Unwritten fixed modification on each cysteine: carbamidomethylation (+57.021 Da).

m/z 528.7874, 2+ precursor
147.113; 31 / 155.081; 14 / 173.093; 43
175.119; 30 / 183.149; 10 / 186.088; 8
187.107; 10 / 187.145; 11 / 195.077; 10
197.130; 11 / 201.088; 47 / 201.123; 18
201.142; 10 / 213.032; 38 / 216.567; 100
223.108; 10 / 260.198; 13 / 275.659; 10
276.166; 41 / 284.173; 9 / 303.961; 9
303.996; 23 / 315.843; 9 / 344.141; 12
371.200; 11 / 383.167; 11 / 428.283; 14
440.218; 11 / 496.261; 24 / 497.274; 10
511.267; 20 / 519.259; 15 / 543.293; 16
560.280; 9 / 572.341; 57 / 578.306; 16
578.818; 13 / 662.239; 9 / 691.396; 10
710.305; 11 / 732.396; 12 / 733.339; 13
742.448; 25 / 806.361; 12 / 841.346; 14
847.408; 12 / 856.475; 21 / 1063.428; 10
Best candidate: AENGLGSPAIK - 99%
Modifications: none
Calculated mass: 1055.5611 Da
Error: -0.8 ppm
Intensity explained: 25%
Backbone bonds with an ion: 6 of 10
Source protein: MAM domain-containing glycosylphosphatidylinositol anchor protein 2 (MDGA2, A0AAA9TTY6)
Residues: 181-191
Taxon: Bos taurus
Order not shown by the fragments: A1-E2, G4-L5, G6-S7, P8-A9
Ion assignments: 147.113 y(1); 173.093 a(2); 201.088 b(2); 260.198 y(2); 428.283 y(4); 572.341 y(6); 742.448 y(8)

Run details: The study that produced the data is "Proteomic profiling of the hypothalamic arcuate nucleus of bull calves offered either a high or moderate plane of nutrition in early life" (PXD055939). Sample: Bos taurus. Sample conditions: material: hypothalamic arcuate nucleus. The protease here was trypsin. The mass spectrometer used was Q Exactive HF, with HCD as the fragmentation method.